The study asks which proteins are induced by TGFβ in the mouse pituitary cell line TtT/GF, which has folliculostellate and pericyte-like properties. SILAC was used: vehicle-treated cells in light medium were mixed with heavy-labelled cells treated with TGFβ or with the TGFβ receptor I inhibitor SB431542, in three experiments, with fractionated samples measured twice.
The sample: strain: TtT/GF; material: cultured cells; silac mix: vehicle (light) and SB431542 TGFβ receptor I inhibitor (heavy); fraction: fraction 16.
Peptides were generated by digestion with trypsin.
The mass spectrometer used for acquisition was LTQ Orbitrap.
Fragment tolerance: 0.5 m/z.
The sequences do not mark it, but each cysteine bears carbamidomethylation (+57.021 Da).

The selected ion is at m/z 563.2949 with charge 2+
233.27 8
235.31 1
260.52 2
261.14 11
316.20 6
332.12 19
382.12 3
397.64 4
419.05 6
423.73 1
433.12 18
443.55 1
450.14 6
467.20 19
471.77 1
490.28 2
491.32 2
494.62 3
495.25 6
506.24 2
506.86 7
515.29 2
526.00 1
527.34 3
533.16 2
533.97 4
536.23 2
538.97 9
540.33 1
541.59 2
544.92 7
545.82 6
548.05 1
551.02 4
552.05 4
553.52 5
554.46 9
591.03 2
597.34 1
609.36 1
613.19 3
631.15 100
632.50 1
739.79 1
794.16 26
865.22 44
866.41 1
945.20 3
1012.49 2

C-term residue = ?
It is arginine (R).

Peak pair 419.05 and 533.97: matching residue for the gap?
Difference 114.92, in line with aspartate (D) (residue mass 115.03).

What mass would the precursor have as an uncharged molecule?
(m/z − 1.00728) × 2 = 1124.575 Da.

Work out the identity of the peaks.
a2: 233.27
b2: 261.14
y5++: 316.20
b3: 332.12
y6++: 397.64
y3: 419.05
y7++: 433.12
a4: 467.20
b4: 495.25
y8++: 506.86
y4: 533.97
precursor-H2O++: 554.46
y5-H2O: 613.19
y5: 631.15
y6: 794.16
y7: 865.22
y7 isotope: 866.41
b8: 945.20

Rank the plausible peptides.
LFAYPDTHR[+6.0201]
How sure: 0.99